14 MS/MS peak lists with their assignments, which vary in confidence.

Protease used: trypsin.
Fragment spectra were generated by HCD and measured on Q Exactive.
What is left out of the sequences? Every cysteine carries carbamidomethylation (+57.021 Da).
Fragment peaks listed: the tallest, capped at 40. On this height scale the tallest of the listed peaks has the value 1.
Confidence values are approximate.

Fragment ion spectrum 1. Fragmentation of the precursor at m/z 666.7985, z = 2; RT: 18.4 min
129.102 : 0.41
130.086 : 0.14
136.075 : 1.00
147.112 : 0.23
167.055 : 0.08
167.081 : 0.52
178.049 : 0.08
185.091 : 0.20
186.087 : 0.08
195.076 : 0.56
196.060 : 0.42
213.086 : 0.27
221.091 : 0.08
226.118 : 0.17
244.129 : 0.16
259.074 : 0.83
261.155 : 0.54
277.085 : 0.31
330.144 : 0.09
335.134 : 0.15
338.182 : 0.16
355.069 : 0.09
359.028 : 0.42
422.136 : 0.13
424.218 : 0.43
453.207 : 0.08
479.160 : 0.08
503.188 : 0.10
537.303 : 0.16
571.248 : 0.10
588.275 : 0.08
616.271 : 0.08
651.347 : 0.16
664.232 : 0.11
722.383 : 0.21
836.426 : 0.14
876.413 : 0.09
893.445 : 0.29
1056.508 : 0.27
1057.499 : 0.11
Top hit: EM[Oxidation]YGNANLYNK
Reliability: almost certain, 99%
Other candidates: -
Marked peaks:
129.102: y1-H2O
130.086: y1-NH3
136.075: imm Y
147.112: y1
186.087: internal NA
213.086: b2-CH4SO
221.091: internal YG
244.129: y2-NH3
259.074: b2-H2O
261.155: y2
277.085: b2
335.134: internal YGN
422.136: b3-H2O
424.218: y3
479.160: b4-H2O
537.303: y4
651.347: y5
664.232: b6-H2O
722.383: y6
836.426: y7
876.413: y8-NH3
893.445: y8
1056.508: y9

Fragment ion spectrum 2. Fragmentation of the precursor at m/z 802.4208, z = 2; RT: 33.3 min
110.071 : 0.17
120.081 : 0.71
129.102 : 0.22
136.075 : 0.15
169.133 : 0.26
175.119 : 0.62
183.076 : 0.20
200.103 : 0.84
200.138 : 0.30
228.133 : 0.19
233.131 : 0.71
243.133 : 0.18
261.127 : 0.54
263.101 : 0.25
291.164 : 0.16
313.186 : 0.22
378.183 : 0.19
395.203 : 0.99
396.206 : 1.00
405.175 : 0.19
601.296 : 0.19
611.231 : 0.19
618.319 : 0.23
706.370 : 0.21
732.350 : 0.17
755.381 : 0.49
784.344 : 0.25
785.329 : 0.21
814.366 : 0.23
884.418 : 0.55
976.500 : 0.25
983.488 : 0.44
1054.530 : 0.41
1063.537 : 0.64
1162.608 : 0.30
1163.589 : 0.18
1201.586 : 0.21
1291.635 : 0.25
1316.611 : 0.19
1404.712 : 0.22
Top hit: AQLEVSGNVTSETLR
Reliability: almost certain, 99%
Other candidates: -
Marked peaks:
175.119: y1
183.076: b2-NH3
200.103: b2
313.186: b3
706.370: y6
976.500: y9
1063.537: y10
1162.608: y11
1291.635: y12
1316.611: b13
1404.712: y13

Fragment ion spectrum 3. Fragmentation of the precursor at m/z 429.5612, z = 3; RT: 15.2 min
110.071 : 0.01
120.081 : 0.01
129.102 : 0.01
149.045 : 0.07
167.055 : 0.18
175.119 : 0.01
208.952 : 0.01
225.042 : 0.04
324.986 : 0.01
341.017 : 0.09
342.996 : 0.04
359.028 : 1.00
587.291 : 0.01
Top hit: IGEAGNKDDLVR
Reliability: about even, 60%
Other candidates: -
Marked peaks:
175.119: y1
587.291: y11++

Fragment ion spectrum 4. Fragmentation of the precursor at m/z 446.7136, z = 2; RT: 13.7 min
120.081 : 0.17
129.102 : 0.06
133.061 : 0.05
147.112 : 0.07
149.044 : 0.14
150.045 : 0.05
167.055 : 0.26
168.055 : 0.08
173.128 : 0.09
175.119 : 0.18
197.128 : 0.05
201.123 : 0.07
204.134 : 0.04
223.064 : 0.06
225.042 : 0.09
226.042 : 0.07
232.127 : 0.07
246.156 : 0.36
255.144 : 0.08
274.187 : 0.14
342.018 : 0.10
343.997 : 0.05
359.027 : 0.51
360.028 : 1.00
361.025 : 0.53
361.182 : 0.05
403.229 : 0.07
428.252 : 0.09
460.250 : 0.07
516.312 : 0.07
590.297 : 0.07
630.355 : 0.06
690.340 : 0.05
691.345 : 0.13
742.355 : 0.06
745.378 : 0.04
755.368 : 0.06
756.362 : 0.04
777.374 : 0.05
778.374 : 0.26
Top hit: M[Oxidation]DNIEVR
Reliability: highly likely, 90%
Other candidates: -
Marked peaks:
175.119: y1
274.187: y2
403.229: y3
516.312: y4
630.355: y5
745.378: y6

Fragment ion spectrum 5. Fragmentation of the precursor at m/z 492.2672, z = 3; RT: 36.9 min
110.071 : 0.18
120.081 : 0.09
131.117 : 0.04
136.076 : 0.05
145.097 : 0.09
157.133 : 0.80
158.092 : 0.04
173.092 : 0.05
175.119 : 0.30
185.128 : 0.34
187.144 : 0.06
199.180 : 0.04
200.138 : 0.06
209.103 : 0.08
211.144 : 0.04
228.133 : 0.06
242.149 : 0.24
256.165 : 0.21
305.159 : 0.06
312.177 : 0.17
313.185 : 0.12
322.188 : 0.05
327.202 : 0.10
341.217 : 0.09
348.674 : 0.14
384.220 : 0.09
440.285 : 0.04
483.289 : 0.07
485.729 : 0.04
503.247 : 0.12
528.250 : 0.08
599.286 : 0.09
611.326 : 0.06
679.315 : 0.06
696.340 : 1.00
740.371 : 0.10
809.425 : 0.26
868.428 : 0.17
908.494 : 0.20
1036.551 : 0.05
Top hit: ATILAHQEFAAFR
Reliability: almost certain, 99%
Other candidates: -
Marked peaks:
110.071: imm H
120.081: imm F
145.097: a2
158.092: y1-NH3
173.092: b2
175.119: y1
305.159: y2-NH3
322.188: y2
503.247: y8++
611.326: y5
740.371: y6
868.428: y7

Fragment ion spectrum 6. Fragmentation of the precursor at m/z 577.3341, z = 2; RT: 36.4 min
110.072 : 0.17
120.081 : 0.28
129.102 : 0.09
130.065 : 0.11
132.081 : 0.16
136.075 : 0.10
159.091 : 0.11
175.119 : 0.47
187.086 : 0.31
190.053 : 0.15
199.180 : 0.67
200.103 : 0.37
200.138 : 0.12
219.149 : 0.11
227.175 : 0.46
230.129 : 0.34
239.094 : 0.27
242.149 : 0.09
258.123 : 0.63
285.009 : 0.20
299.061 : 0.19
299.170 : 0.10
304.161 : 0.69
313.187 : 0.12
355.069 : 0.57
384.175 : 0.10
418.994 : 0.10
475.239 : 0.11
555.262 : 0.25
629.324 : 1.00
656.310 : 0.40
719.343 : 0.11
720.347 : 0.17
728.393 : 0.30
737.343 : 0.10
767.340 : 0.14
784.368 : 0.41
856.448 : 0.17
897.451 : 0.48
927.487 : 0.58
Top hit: LLAQVPLDER
Reliability: almost certain, 99%
Other candidates: -
Marked peaks:
175.119: y1
199.180: a2
227.175: b2
299.170: internal AQV
304.161: y2
313.187: internal LAQ
629.324: y5
728.393: y6
856.448: y7
927.487: y8

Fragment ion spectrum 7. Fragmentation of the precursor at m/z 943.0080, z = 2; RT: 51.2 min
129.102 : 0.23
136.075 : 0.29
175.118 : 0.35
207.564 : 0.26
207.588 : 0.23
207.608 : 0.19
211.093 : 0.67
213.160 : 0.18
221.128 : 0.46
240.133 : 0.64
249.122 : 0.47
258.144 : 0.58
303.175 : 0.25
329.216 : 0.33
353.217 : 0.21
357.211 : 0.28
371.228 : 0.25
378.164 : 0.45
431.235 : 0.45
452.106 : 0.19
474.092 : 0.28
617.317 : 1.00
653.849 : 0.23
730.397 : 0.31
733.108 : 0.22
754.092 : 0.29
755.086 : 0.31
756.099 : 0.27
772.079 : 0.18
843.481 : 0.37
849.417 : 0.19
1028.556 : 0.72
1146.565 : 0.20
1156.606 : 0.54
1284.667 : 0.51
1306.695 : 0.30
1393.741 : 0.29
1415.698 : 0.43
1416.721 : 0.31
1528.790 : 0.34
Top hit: VSAVLMQQGQLIWQQR
Reliability: about even, 50%
Other candidates: VSAVLMQQGQIIWQQR - about even, 50%
Marked peaks, taking the likeliest candidate:
175.118: y1
213.160: internal VL
240.133: b3-H2O
258.144: b3
303.175: y2
329.216: a4
357.211: b4
371.228: internal SAVL
431.235: y3
617.317: y4
730.397: y5
843.481: y6
1028.556: y8
1156.606: y9
1284.667: y10
1415.698: y11
1528.790: y12

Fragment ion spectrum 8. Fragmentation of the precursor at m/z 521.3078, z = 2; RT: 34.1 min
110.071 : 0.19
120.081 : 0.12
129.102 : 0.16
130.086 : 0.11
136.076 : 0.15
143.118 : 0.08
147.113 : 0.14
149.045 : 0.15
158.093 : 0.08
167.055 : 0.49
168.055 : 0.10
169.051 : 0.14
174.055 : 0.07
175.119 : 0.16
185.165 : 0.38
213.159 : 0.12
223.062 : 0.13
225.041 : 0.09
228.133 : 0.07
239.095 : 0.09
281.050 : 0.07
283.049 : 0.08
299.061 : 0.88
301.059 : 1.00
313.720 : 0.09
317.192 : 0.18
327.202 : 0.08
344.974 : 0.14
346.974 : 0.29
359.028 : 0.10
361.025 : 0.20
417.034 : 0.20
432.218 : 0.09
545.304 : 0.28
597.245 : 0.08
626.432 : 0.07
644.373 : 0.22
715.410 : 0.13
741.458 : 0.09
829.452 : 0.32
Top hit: VLNAVLDAAR
Reliability: almost certain, 99%
Other candidates: -
Marked peaks:
158.093: y1-NH3
175.119: y1
185.165: a2
213.159: b2
317.192: y3
327.202: b3
432.218: y4
545.304: y5
644.373: y6
715.410: y7
829.452: y8

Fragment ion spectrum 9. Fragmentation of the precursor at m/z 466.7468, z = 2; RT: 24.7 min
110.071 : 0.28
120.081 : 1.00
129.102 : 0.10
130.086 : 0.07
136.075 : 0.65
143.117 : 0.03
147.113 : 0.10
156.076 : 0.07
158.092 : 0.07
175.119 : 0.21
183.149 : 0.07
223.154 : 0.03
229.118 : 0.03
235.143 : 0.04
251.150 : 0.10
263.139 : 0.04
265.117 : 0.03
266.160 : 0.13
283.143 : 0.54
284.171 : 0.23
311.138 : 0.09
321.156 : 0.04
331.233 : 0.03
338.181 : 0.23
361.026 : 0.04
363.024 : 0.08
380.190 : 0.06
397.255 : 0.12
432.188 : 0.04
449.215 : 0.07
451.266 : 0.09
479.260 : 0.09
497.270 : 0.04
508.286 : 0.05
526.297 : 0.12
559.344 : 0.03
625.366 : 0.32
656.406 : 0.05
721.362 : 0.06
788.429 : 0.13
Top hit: MNQLDALK
Reliability: highly likely, 90%
Other candidates: -
Marked peaks:
129.102: y1-H2O
130.086: y1-NH3
147.113: y1
331.233: y3
559.344: y5

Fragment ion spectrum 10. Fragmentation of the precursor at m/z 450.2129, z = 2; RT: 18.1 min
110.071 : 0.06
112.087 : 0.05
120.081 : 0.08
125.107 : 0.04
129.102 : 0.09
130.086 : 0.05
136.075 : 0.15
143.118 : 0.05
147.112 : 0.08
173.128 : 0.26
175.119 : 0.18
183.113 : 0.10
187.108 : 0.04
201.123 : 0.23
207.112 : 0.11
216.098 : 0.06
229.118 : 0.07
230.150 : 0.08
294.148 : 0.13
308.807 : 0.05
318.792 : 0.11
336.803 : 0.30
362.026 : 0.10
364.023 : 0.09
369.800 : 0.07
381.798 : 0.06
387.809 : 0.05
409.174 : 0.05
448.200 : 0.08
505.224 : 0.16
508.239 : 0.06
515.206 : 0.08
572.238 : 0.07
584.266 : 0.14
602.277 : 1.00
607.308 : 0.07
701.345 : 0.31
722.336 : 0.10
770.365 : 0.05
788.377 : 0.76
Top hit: IDVYDM[Oxidation]K
Reliability: highly likely, 90%
Other candidates: -
Marked peaks:
129.102: y1-H2O
130.086: y1-NH3
136.075: imm Y
147.112: y1
201.123: a2
229.118: b2
230.150: y2-CH4SO
294.148: y2
409.174: y3
508.239: y4-CH4SO
572.238: y4
607.308: y5-CH4SO
722.336: y6-CH4SO

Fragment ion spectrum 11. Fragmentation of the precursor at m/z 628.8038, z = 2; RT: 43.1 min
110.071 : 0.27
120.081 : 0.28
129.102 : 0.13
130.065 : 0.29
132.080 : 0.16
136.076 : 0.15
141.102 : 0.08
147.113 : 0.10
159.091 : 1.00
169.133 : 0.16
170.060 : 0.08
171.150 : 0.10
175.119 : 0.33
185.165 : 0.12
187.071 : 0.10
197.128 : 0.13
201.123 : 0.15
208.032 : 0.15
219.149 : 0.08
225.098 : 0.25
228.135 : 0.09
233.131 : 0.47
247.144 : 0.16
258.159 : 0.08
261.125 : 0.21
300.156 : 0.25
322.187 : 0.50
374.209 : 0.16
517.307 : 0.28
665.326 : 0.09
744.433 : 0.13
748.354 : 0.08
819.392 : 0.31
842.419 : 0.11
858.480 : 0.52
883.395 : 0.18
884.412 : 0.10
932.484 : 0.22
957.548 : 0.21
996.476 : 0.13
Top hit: M[Oxidation]LLAM[Oxidation]VEDFR
Reliability: almost certain, 99%
Other candidates: -
Marked peaks:
120.081: imm F
175.119: y1
197.128: b2-CH4SO
233.131: a2
261.125: b2
322.187: y2
374.209: b3
665.326: y5
819.392: y7-CH4SO
883.395: y7
932.484: y8-CH4SO
996.476: y8

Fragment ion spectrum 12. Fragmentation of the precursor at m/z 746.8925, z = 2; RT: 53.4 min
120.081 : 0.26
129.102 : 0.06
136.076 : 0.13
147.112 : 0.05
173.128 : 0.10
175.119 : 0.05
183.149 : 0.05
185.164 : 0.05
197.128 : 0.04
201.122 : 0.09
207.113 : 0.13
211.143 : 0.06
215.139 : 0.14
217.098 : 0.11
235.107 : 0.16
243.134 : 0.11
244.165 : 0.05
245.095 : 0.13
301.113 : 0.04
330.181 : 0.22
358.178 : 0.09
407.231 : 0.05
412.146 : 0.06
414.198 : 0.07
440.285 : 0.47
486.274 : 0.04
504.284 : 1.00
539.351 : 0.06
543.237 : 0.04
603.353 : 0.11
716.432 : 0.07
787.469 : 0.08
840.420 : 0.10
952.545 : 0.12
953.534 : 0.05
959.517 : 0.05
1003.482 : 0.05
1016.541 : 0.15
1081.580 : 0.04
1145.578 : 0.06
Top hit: FSLEGGDALVPM[Oxidation]LK
Reliability: almost certain, 99%
Other candidates: -
Marked peaks:
120.081: imm F
129.102: y1-H2O
147.112: y1
173.128: internal SL-CO
197.128: internal VP
201.122: internal SL
207.113: a2
215.139: internal LE-CO
217.098: b2-H2O
235.107: b2
243.134: internal LE
245.095: internal PM[Oxidation]
301.113: internal GGDA
330.181: b3-H2O
358.178: internal PM[Oxidation]L
407.231: y3
440.285: y4-CH4SO
486.274: y4-H2O
504.284: y4
539.351: y5-CH4SO
603.353: y5
716.432: y6
787.469: y7
952.545: y10-CH4SO
959.517: y9
1016.541: y10
1081.580: y11-CH4SO
1145.578: y11

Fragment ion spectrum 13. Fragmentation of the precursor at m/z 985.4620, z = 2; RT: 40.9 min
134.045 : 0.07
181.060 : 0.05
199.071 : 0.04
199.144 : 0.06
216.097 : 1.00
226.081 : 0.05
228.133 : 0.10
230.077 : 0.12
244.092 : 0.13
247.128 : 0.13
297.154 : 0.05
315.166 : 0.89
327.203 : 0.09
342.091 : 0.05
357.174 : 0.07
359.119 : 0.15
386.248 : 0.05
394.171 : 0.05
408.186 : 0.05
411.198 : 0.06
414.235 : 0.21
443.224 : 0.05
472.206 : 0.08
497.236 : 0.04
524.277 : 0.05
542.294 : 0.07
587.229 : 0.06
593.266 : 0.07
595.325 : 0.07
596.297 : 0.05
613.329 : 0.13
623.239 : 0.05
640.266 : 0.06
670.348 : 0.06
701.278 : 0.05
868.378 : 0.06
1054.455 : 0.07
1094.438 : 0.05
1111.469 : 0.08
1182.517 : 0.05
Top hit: SQVVQAGPANANDLDNELD
Reliability: highly likely, 90%
Other candidates: -
Marked peaks:
134.045: y1
199.071: b2-NH3
199.144: internal VV
216.097: b2
226.081: internal NE-H2O
228.133: internal QV
230.077: internal ND
244.092: internal NE
247.128: y2
297.154: b3-H2O
315.166: b3
327.203: internal QVV
357.174: internal NEL
359.119: internal DNE
414.235: b4
472.206: y4-H2O
524.277: b5-H2O
542.294: b5
587.229: y5-H2O
595.325: b6-H2O
596.297: b6-NH3
613.329: b6
670.348: b7

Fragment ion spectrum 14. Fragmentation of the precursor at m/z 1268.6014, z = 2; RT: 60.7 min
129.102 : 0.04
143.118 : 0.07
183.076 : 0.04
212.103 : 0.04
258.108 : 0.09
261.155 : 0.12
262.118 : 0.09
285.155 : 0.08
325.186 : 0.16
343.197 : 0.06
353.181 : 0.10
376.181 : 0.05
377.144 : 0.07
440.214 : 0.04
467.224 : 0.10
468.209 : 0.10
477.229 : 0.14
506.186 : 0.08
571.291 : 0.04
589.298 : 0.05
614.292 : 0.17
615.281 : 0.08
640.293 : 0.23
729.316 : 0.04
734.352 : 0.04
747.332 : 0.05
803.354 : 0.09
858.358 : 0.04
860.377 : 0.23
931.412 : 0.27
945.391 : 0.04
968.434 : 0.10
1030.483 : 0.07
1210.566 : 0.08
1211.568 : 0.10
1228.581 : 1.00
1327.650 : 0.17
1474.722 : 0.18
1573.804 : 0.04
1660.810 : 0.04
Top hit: EAGINFDESVFVPTVAGYYTDNK
Reliability: almost certain, 99%
Other candidates: -
Marked peaks:
129.102: y1-H2O
183.076: b2-H2O
258.108: b3
261.155: y2
262.118: internal NF
285.155: internal GIN
353.181: b4-H2O
376.181: y3
377.144: internal NFD
467.224: b5-H2O
468.209: b5-NH3
477.229: y4
506.186: internal NFDE
589.298: internal PTVAGY
614.292: b6-H2O
615.281: b6-NH3
640.293: y5
729.316: b7-H2O
747.332: b7
803.354: y6
858.358: b8-H2O
860.377: y7
931.412: y8
945.391: b9-H2O
1030.483: y9
1210.566: y11-H2O
1211.568: y11-H2O iso1
1228.581: y11
1327.650: y12
1474.722: y13
1660.810: y15